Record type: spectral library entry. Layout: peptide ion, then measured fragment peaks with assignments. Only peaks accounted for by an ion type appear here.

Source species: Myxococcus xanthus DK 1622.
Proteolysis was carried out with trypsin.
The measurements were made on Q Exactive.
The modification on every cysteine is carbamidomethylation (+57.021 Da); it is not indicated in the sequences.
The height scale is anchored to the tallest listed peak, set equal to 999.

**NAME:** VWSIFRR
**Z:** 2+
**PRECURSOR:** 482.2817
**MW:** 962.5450
mz           rel. int.    ion
--------------------------------------
72.082       920          imm(V)
86.097       999          imm(L/I)
112.087      142          imm(R-NH3)
120.081      507          imm(F)
159.092      215          imm(W)
175.119      621          y1
201.123      73           SI internal
258.161      210          a2
286.156      120          b2
432.746      196          y6++
661.378      236          y5-NH3
678.405      172          y5
847.460      56           y6-NH3
Posterior probability: 95%

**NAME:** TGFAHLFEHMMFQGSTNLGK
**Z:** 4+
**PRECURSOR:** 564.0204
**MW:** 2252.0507
mz           rel. int.    ion
--------------------------------------
159.076      354          b2
204.134      703          y2
209.103      105          AH internal
216.098      351          TN internal
317.218      465          y3
431.261      339          y4
452.226      302          b8++
511.743      113          b9-H2O++
512.245      134          b9-H2O++ isotope
520.751      846          b9++
532.307      508          y5
586.270      705          b10++
619.341      304          y6
627.332      106          b6
651.792      344          b11++
676.365      999          y7
774.399      97           b7
787.397      146          y8-NH3
903.437      297          b8
1040.487     141          b9
Posterior probability: 99%

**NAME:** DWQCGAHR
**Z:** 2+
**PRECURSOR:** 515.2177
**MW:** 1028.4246
mz           rel. int.    ion
--------------------------------------
84.045       602          imm(Q-NH3)
101.071      718          imm(Q)
110.072      849          imm(H)
112.087      119          imm(R-NH3)
158.093      93           y1-NH3
175.119      999          y1
274.118      788          a2
284.103      94           b2-H2O
302.113      305          b2
312.176      191          y2
440.234      356          y4
600.267      650          y5
711.304      202          y6-NH3
728.323      589          y6
Posterior probability: 99%

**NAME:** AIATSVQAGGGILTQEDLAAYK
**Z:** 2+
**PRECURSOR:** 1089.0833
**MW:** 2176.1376
mz           rel. int.    ion
--------------------------------------
157.134      268          a2
173.092      163          AT internal
185.128      411          b2
256.166      290          b3
310.176      298          y2
339.202      161          b4-H2O
357.214      285          b4
381.214      420          y3
426.234      404          b5-H2O
444.246      164          b5
452.250      349          y4
525.301      329          b6-H2O
543.312      166          b6
565.335      267          y5
680.362      289          y6
742.410      192          b8
809.407      232          y7
937.468      182          y8
1038.511     508          y9
1151.596     585          y10
1264.676     170          y11
1321.693     240          y12
1378.730     334          y13
1435.742     999          y14
1506.780     968          y15
1617.806     467          y16-NH3
1634.851     430          y16
1733.915     83           y17
Posterior probability: 90%